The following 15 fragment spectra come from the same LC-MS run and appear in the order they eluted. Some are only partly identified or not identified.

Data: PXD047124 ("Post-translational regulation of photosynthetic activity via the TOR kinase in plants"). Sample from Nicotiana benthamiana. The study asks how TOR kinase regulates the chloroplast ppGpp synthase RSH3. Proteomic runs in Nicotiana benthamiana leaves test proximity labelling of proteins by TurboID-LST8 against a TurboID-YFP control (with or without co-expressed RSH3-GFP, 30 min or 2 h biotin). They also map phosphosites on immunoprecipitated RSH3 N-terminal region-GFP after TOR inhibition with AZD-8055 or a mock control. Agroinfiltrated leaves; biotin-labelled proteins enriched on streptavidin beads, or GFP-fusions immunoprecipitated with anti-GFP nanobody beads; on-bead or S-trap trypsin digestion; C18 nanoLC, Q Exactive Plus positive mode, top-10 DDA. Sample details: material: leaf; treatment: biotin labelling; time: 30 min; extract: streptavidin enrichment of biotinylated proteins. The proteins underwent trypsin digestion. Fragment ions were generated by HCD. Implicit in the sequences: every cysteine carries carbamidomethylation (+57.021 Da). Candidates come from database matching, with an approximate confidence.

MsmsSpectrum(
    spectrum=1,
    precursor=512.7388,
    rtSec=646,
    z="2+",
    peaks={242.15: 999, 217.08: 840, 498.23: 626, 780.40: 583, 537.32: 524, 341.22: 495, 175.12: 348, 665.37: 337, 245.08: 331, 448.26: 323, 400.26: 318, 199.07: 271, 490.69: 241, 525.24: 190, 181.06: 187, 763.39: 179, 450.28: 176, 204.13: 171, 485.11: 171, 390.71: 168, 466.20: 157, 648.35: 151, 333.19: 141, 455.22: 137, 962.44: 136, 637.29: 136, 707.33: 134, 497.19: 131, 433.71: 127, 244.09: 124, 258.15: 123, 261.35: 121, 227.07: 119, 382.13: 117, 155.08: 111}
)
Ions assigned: a2 = 217.08, y6 = 780.40, y4 = 537.32, y5 = 665.37, b2 = 245.08, y6-NH3 = 763.39, y3 = 450.28, y6²⁺ = 390.71, y5-NH3 = 648.35, y5²⁺ = 333.19, y7²⁺ = 455.22, b2-H2O = 227.07
Putative IDs:
1. DEDQSFRK	0.95
PTMs: none
Share of listed intensity explained: 39%
Bond coverage: 5 of 7
Observed mass: 1023.463 Da
Order not fixed by the main ion series: F6-K8

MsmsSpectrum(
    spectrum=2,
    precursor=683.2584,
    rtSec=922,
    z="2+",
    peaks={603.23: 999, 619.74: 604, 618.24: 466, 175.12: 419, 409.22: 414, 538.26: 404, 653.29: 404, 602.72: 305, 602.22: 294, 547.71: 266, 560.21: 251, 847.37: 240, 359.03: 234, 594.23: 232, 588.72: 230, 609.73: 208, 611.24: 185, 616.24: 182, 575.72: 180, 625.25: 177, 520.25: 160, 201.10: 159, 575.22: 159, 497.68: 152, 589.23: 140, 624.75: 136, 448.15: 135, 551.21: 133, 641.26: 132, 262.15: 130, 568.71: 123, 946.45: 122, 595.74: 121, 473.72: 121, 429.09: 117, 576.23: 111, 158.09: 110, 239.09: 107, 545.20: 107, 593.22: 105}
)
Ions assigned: no ion series assigned
Putative IDs: unknown
Observed mass: 1364.502 Da

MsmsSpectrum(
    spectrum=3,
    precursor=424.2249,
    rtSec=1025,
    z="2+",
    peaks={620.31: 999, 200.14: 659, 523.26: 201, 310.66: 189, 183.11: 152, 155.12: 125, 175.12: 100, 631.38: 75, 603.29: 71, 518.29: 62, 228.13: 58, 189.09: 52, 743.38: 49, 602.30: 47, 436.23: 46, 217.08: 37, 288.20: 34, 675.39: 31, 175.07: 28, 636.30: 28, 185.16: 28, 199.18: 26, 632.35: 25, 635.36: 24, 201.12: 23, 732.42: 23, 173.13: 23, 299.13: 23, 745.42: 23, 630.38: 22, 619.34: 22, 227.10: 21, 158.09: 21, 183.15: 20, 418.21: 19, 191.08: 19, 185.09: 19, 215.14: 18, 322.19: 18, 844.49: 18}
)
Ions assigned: y5 = 620.31, a2 = 200.14, y4 = 523.26, y5²⁺ = 310.66, y1 = 175.12, y5-NH3 = 603.29, b2 = 228.13, y5-H2O = 602.30, y3 = 436.23, PSN internal = 299.13, y1-NH3 = 158.09, PS internal = 185.09, y2 = 322.19
Putative IDs:
1. NLPSNFR	0.99
PTMs: none
Share of listed intensity explained: 70%
Bond coverage: 5 of 6
Observed mass: 846.435 Da
Order not fixed by the main ion series: N1-L2

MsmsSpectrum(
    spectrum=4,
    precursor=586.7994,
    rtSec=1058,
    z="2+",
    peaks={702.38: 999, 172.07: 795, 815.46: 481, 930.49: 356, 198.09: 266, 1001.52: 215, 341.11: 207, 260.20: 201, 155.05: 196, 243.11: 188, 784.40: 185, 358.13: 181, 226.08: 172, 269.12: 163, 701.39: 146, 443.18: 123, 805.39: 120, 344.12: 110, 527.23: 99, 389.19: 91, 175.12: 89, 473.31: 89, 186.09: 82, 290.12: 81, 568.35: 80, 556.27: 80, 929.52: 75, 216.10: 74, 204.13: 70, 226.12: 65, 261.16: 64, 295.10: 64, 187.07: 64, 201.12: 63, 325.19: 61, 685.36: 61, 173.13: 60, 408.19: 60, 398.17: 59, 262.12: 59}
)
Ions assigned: no ion series assigned
Putative IDs: no reliable match
Observed mass: 1171.584 Da

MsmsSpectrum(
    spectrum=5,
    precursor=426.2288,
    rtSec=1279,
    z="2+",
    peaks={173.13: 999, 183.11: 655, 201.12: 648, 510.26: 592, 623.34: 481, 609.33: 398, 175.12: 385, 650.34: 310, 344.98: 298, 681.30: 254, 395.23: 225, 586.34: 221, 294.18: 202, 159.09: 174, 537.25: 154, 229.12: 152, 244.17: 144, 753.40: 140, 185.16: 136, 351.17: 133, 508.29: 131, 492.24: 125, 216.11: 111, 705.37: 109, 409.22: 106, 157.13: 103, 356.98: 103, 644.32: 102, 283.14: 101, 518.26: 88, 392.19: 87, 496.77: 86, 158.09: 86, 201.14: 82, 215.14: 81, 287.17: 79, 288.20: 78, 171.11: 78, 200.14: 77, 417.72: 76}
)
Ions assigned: a2 = 201.12, y4 = 510.26, y5 = 623.34, y3 = 395.23, y2 = 294.18, b2 = 229.12, y4-H2O = 492.24, y6-NH3 = 705.37, parent-NH3²⁺ = 417.72
Putative IDs:
1. EVLDTFK	0.75
2. other	0.25
Observed mass: 850.443 Da

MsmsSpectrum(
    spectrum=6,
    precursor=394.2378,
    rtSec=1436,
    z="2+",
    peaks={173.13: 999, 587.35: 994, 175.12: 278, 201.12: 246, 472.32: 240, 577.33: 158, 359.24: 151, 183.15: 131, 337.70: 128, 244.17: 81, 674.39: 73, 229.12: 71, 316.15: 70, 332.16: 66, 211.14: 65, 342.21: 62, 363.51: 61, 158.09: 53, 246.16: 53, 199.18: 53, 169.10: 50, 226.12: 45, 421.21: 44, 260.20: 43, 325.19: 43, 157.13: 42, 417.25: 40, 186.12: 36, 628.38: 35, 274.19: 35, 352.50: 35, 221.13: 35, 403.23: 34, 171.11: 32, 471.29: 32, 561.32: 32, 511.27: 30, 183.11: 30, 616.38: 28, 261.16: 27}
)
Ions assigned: a2 = 173.13, y5 = 587.35, y1 = 175.12, b2 = 201.12, y4 = 472.32, y3 = 359.24, LD internal = 229.12, b3 = 316.15, y1-NH3 = 158.09, y2 = 246.16, b2-H2O = 183.11
Putative IDs:
1. SLDILAR	0.80
2. other	0.20
Observed mass: 786.461 Da

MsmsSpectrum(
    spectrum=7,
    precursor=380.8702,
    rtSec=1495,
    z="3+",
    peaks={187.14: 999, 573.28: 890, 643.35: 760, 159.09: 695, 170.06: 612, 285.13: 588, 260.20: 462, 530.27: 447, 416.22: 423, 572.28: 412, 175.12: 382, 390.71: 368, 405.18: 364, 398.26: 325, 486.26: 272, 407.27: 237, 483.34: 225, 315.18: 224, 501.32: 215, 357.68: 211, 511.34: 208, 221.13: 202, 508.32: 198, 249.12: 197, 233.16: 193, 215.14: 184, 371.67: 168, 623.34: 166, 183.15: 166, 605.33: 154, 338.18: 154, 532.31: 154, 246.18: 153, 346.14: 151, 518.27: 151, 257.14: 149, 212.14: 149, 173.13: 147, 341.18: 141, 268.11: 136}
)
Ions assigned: y2 = 260.20, b3 = 405.18, y3 = 407.27, y4 = 508.32, y5 = 623.34, y5-H2O = 605.33, b4 = 518.27, b2-CH4SO = 212.14, b3-CH4SO = 341.18
Putative IDs:
1. KM(ox)ELDTFLK	0.90
PTMs: oxidation on M2
Share of listed intensity explained: 16%
Bond coverage: 5 of 8
Observed mass: 1139.589 Da
Order not fixed by the main ion series: K1-E3, L8-K9

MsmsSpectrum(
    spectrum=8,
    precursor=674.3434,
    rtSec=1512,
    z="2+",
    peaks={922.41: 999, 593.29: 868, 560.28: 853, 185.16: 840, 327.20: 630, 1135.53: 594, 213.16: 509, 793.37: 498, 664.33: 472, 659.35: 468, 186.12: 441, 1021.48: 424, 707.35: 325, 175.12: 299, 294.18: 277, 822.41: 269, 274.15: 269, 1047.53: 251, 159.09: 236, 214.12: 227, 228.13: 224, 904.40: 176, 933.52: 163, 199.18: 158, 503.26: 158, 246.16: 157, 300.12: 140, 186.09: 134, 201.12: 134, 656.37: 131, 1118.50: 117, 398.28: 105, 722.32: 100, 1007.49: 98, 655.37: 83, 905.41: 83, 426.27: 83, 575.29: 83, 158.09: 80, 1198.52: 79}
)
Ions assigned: y8 = 922.41, y5 = 593.29, a2 = 185.16, b3 = 327.20, y10 = 1135.53, b2 = 213.16, y7 = 793.37, y6 = 664.33, NV-CO internal = 186.12, y9 = 1021.48, y2 = 294.18, NV internal = 214.12, LN internal = 228.13, y8-H2O = 904.40, PSD internal = 300.12, y10-NH3 = 1118.50, a4 = 398.28, b4 = 426.27, y5-H2O = 575.29
Putative IDs:
1. VLNVEEAPSDFK	0.99
PTMs: none
Share of listed intensity explained: 63%
Bond coverage: 7 of 11
Observed mass: 1346.672 Da
Order not fixed by the main ion series: V1-L2, P8-D10, F11-K12

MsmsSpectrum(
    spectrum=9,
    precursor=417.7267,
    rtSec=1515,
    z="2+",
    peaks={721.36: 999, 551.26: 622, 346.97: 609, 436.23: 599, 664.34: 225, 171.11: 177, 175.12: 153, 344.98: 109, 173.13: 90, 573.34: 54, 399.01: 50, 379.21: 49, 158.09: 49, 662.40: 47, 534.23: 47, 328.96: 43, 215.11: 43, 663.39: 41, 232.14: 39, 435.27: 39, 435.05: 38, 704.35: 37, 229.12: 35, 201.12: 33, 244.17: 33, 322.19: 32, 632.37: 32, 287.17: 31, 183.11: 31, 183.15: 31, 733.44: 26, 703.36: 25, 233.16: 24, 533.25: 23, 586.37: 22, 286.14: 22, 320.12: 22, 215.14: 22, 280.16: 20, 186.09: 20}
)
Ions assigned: y6 = 721.36, y5 = 664.34, b2 = 171.11, y1 = 175.12, y1-NH3 = 158.09, y3 = 435.27, y2 = 322.19, y6-H2O = 703.36, b3 = 286.14
Putative IDs:
1. IGDNLFR	0.20
2. GIDNLFR	0.20
3. GLDNIFR	0.20
4. other	0.40
Observed mass: 833.439 Da

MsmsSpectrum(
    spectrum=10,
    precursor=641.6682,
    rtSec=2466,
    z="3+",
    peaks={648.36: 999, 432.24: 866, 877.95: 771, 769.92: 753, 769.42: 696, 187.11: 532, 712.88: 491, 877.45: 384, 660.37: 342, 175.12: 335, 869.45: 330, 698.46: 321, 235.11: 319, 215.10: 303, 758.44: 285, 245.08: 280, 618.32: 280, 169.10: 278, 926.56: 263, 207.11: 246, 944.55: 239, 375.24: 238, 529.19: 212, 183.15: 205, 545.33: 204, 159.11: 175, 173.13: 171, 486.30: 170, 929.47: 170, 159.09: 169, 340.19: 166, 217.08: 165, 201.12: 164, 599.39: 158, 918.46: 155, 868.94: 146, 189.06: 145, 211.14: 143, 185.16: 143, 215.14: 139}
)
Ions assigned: no ion series assigned
Putative IDs: no peptide assigned
Observed mass: 1921.983 Da

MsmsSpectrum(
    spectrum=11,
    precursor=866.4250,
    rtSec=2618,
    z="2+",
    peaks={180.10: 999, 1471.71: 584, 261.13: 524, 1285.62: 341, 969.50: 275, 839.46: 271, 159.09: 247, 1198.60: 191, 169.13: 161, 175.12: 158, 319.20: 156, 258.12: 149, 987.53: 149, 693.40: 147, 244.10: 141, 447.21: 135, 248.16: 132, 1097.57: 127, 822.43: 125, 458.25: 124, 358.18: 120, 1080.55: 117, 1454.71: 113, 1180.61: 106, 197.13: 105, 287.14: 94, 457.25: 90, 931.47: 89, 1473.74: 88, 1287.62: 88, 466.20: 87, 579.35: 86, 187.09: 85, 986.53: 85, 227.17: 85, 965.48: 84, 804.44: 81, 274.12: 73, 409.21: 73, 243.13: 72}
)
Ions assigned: y12 = 1471.71, b2 = 261.13, y11 = 1285.62, y8 = 969.50, imm(W) = 159.09, y10 = 1198.60, y3 = 319.20, y6 = 693.40, b3 = 447.21, y2 = 248.16, y9 = 1097.57, y7 = 822.43, y9-NH3 = 1080.55, y12-NH3 = 1454.71, y10-H2O = 1180.61, b2-CH4SO = 197.13, y5 = 579.35, y7-H2O = 804.44, WS internal = 274.12
Putative IDs:
1. LM(ox)WSTQFENFLATK	0.99
PTMs: oxidation on M2
Share of listed intensity explained: 53%
Bond coverage: 10 of 13
Observed mass: 1730.835 Da
Order not fixed by the main ion series: L1-M2, F10-L11, T13-K14

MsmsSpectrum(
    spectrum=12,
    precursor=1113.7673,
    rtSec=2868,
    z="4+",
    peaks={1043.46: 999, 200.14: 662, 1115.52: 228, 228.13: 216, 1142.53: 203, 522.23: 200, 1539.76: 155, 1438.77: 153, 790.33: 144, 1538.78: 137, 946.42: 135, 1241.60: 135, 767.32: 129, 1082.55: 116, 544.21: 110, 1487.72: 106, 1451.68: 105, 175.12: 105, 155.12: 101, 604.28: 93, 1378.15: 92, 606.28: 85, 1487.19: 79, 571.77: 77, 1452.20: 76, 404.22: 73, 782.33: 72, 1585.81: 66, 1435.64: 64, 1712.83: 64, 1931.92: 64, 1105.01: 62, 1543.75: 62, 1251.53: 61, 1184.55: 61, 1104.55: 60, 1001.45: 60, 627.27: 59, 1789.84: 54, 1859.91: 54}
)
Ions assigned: no ion series assigned
Putative IDs: unidentified
Observed mass: 4451.040 Da

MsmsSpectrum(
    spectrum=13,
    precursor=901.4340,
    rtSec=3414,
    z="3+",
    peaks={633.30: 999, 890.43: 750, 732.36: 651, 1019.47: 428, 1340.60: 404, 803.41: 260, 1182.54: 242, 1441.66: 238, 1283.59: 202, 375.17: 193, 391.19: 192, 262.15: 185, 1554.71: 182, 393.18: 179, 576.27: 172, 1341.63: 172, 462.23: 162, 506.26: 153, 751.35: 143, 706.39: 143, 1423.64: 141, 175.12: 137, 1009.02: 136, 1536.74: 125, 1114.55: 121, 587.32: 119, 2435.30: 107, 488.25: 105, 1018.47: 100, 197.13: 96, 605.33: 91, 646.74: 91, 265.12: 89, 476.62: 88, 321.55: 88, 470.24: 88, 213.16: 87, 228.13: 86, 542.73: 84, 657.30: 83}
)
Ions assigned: no ion series assigned
Putative IDs: none found
Observed mass: 2701.280 Da

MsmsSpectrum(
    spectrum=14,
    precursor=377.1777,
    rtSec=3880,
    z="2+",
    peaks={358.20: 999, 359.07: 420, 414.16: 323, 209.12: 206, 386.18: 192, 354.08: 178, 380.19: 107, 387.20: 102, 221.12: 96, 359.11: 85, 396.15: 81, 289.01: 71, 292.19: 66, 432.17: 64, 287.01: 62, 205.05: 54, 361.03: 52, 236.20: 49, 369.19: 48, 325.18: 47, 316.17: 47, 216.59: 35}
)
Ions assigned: no ion series assigned
Putative IDs: not identified
Observed mass: 752.341 Da

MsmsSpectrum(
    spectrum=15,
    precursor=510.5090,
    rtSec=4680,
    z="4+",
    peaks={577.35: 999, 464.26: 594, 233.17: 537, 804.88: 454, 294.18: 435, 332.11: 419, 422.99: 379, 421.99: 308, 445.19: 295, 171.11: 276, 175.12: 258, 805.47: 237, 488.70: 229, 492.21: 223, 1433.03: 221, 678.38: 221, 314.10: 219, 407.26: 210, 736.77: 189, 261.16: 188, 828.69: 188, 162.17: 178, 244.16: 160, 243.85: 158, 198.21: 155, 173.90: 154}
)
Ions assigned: no ion series assigned
Putative IDs: no reliable match
Observed mass: 2038.007 Da